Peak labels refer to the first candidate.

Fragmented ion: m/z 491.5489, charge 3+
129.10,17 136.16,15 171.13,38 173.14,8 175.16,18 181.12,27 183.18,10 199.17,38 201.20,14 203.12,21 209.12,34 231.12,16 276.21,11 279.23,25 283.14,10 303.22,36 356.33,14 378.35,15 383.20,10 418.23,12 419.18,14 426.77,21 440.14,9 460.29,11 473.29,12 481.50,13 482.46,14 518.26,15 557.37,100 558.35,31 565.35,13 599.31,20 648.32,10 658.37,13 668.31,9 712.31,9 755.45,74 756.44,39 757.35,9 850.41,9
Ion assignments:
175.16,y1+
203.12,a2+
231.12,b2+
283.14,y4++
303.22,y2+
418.23,y3+
565.35,y4+ or y9++
712.31,y5+
ID: TELSQSDM[+15.9949]FDQR (99%)
Mods: oxidation on M8 | Molecular formula: C59H93N17O25S | Theoretical neutral mass: 1471.6249 Da | Mass error: -0.0 ppm | Share of listed intensity explained: 16% | Residues the ladder does not order: T1-E2, L3-D7

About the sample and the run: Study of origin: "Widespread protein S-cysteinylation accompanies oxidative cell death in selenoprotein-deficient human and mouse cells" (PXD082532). Species listed for the study: Homo sapiens and Mus musculus. Sample conditions: extract: in-gel tryptic digest. Proteins were subjected to digestion with trypsin. The instrument was Orbitrap Fusion Lumos, and the fragmentation method was HCD. MS2 resolution: low (0.5 m/z tolerance).